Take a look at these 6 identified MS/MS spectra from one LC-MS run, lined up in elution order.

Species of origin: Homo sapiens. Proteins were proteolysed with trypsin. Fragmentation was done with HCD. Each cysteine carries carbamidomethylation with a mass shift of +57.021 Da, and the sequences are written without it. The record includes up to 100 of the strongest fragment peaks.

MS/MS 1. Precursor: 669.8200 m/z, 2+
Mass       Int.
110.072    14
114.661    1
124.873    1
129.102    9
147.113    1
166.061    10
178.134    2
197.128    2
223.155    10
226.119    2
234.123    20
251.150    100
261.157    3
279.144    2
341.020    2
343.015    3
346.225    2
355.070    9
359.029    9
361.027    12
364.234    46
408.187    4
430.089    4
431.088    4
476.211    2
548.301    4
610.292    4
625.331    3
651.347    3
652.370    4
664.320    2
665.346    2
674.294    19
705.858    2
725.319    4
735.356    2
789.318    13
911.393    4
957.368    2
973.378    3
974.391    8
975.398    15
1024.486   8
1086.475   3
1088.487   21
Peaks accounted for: y1 = 147.11, y2 = 261.16, y3 = 408.19, y5 = 674.29, y6 = 789.32, y7 = 975.40, y8 = 1088.49, b2 = 251.15, b3 = 364.23, b5 = 665.35, y1-H2O = 129.10, y5-CH4SO = 610.29, y6-CH4SO = 725.32, y8-CH4SO = 1024.49, b3-H2O = 346.23, a2 = 223.16, immonium H = 110.07
Best hit: LHLWDHEM[Oxidation]NK
Probability: 90%
Next best: none found
Modified residues: oxidation on M8 | Chemical formula: C59H87N17O17S | Species: Homo sapiens

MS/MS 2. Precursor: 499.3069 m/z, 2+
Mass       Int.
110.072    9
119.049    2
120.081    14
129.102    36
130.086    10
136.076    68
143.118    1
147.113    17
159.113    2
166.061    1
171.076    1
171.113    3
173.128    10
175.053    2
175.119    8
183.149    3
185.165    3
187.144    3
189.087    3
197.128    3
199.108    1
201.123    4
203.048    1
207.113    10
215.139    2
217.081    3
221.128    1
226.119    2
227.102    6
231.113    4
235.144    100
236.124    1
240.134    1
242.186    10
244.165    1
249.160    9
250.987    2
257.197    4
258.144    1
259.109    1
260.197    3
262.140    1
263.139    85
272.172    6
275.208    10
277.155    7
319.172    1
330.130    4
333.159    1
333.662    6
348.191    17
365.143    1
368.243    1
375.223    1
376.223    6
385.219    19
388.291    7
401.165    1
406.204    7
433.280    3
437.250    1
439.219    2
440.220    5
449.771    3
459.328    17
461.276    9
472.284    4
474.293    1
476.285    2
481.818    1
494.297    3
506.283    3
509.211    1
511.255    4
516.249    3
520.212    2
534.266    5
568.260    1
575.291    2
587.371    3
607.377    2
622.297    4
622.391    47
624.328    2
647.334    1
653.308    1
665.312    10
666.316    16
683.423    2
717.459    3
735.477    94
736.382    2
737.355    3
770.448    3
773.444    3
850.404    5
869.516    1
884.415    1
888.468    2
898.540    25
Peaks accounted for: y1 = 147.11, y2 = 275.21, y3 = 388.29, y4 = 459.33, y5 = 622.39, y6 = 735.48, y6²⁺ = 368.24, y7 = 898.54, y7²⁺ = 449.77, b2 = 263.14, b3 = 376.22, y1-H2O = 129.10, y1-NH3 = 130.09, y2-H2O = 257.20, a2 = 235.14, LK internal = 242.19, YI-CO internal = 249.16, YI internal = 277.16, IYA internal = 348.19, YIY internal = 440.22, IYAL internal = 461.28, YALK internal = 476.29, YIYA internal = 511.26, immonium Y = 136.08
Best hit: VYIYALKK
Probability: 99%
Next best: none found
Modified residues: none | Chemical formula: C50H80N10O11 | Species: Homo sapiens

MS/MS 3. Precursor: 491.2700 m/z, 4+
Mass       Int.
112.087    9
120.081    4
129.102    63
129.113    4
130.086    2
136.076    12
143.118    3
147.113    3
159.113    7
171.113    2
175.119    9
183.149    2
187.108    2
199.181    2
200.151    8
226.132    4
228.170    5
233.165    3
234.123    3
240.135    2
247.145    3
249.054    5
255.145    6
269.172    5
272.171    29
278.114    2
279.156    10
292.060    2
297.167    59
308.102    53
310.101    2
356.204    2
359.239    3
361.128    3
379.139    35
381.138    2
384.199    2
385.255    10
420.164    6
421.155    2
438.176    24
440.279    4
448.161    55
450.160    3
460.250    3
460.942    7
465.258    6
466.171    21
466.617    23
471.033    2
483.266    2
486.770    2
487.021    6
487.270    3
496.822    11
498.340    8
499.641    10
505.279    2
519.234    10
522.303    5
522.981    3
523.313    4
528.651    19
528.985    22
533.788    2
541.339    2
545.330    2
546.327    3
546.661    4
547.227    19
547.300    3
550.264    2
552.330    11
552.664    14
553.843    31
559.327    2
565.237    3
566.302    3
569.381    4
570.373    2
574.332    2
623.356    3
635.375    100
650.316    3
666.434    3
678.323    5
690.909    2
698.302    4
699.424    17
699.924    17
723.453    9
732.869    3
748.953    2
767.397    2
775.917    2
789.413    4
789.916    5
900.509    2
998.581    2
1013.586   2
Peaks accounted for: y1 = 175.12, y2 = 272.17, y3 = 385.26, y4 = 498.34, y5 = 569.38, y6 = 666.43, y7 = 723.45, y8²⁺ = 440.28, y9²⁺ = 496.82, y10²⁺ = 553.84, y11²⁺ = 635.38, y12²⁺ = 699.42, y12³⁺ = 466.62, y13²⁺ = 748.95, y13³⁺ = 499.64, y14³⁺ = 528.65, y15³⁺ = 552.33, y2-NH3 = 255.15, y10-NH3²⁺ = 545.33, y12-NH3²⁺ = 690.91, VKYN internal = 505.28, YNIR internal = 547.30, immonium R-NH3 = 112.09, immonium R = 129.11, immonium Y = 136.08, y14³⁺ M+1 = 528.99, y15³⁺ M+1 = 552.66, y12²⁺ M+1 = 699.92
Best hit: M[Oxidation]CASVKYNIRGPALIPR
Probability: 90%
Next best: none found
Modified residues: oxidation on M1 | Chemical formula: C85H144N26O23S2 | Species: Homo sapiens

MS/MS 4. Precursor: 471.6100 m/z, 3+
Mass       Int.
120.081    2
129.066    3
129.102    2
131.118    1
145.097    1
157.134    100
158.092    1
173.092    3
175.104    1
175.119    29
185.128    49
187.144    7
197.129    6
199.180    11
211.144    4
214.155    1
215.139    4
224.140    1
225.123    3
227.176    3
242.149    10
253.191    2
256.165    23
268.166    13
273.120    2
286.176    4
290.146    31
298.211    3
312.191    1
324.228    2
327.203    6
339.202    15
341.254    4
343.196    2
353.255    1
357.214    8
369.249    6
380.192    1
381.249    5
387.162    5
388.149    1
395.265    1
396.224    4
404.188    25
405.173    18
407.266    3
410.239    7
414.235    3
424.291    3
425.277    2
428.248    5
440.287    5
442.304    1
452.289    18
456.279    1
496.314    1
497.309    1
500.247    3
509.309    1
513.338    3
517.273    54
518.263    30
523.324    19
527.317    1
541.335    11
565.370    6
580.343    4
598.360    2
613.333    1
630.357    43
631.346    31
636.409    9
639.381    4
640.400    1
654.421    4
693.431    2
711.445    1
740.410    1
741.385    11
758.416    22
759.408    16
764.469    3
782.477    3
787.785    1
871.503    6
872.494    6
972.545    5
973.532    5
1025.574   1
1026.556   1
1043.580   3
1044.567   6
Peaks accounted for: y1 = 175.12, y2 = 290.15, y3 = 404.19, y4 = 517.27, y5 = 630.36, y6 = 758.42, y7 = 871.50, y8 = 972.55, y9 = 1043.58, b2 = 185.13, b3 = 256.17, b4 = 369.25, b5 = 440.29, b6 = 541.34, b7 = 654.42, b8 = 782.48, y1-NH3 = 158.09, y2-NH3 = 273.12, y3-NH3 = 387.16, y4-NH3 = 500.25, y5-NH3 = 613.33, y6-H2O = 740.41, y6-NH3 = 741.39, y9-H2O = 1025.57, y9-NH3 = 1026.56, b6-H2O = 523.32, b7-H2O = 636.41, b8-H2O = 764.47, a2 = 157.13, a4 = 341.25, a6 = 513.34, AT-CO internal = 145.10, AT internal = 173.09, TL-CO internal = 187.14, TL-H2O internal = 197.13, II-CO internal = 199.18, LQ-CO internal = 214.16, TL internal = 215.14, II internal = 227.18, LQ internal = 242.15, LAT-H2O internal = 268.17, LAT internal = 286.18, IAL internal = 298.21, TLQ internal = 343.20, ALAT internal = 357.21, ATLQ internal = 414.24, TLQI internal = 456.28
Best hit: AIALATLQIINDR via the M+1 peak
Probability: 90%
Next best: none found
Modified residues: none | Chemical formula: C62H110N18O19 | Species: Homo sapiens

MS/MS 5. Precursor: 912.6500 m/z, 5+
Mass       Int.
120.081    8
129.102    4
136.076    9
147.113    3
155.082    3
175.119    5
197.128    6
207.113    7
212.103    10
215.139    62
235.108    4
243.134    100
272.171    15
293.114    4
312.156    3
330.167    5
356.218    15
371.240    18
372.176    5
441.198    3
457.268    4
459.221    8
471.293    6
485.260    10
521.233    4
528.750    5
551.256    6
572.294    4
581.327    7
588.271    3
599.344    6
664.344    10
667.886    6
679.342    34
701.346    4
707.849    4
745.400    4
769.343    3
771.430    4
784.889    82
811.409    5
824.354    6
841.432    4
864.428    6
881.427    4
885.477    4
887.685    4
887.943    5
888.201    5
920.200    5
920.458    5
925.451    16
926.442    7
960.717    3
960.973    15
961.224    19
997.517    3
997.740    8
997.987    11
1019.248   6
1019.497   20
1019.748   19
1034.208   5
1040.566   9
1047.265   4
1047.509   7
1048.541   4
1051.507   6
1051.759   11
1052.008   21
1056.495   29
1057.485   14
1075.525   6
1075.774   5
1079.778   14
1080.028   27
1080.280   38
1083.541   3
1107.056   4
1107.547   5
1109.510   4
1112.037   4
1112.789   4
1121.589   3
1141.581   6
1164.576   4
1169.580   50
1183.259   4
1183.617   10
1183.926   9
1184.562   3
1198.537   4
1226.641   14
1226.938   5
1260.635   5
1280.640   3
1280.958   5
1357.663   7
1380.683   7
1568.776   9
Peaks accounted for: y1 = 147.11, y4 = 471.29, y11²⁺ = 667.89, y18²⁺ = 1107.06, y30³⁺ = 1183.26, y32³⁺ = 1280.64, b2 = 243.13, b3 = 356.22, b4 = 485.26, b5 = 572.29, b19²⁺ = 1109.51, y1-H2O = 129.10, b6-H2O = 701.35, a2 = 215.14, a4 = 457.27, IES-H2O internal = 312.16, IES internal = 330.17, LTR internal = 371.24, EIE internal = 372.18, immonium F = 120.08, immonium Y = 136.08
Best hit: IEIESFYEGEDFSETLTRAKFEELNMDLFRSTMKPVQK via the M+1 peak
Probability: 90%
Next best: none found
Modified residues: none | Chemical formula: C203H313N49O66S2 | Species: Homo sapiens

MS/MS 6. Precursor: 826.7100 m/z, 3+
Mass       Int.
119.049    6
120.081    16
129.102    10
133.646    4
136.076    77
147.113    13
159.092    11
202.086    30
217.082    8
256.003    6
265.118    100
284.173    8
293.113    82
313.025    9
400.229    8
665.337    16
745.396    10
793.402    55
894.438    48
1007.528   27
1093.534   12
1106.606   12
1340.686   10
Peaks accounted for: y1 = 147.11, y2 = 284.17, y5 = 665.34, y7 = 793.40, y8 = 894.44, y9 = 1007.53, y10 = 1106.61, y12 = 1340.69, y19²⁺ = 1093.53, b2 = 293.11, y1-H2O = 129.10, a2 = 265.12, ES internal = 217.08, immonium F = 120.08, immonium Y = 136.08, immonium W = 159.09
Best hit: YESEWTNEVSM[Oxidation]VLTGAAFYHK
Probability: 90%
Next best: none found
Modified residues: oxidation on M11 | Chemical formula: C112H160N26O36S | Species: Homo sapiens